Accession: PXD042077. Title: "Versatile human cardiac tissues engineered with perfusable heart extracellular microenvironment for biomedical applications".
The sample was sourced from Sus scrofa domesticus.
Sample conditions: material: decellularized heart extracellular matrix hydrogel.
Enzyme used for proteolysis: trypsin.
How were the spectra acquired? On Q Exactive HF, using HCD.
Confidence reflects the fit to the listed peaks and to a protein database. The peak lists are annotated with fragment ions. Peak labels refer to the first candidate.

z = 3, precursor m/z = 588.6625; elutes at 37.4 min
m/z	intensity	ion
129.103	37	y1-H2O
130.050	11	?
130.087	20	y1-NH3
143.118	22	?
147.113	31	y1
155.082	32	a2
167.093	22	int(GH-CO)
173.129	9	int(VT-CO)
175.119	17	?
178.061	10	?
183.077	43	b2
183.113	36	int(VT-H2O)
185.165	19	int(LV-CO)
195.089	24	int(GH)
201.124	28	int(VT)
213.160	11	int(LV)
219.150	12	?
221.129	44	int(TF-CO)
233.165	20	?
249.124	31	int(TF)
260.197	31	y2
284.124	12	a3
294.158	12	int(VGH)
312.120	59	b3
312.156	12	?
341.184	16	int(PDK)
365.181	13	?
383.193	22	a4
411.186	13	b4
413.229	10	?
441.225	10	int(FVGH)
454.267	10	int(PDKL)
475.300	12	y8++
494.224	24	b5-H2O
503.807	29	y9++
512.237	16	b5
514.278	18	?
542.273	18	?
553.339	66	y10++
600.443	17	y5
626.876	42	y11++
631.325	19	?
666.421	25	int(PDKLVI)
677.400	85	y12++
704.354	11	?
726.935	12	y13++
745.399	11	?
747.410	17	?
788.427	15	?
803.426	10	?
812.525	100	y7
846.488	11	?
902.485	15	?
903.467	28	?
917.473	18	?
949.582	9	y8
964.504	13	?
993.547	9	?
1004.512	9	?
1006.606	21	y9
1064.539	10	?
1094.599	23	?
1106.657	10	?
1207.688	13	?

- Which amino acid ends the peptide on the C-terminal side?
  Lysine [K].

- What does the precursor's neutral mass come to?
  1762.966 Da; that is (m/z − 1.00728) times 3.

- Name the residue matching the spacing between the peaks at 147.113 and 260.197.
  With a residue mass of 113.084, leucine or isoleucine (L/I) matches the gap of 113.084.

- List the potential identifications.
  (pyro)-QAEVTFVGHPDKLVIK
Assignment confidence: 0.99
Next best: none

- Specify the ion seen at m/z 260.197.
  The m/z 260.197 peak is y2, meaning the last 2 residues (IK), charge 1+.

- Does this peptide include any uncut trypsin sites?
  1 missed, following K12.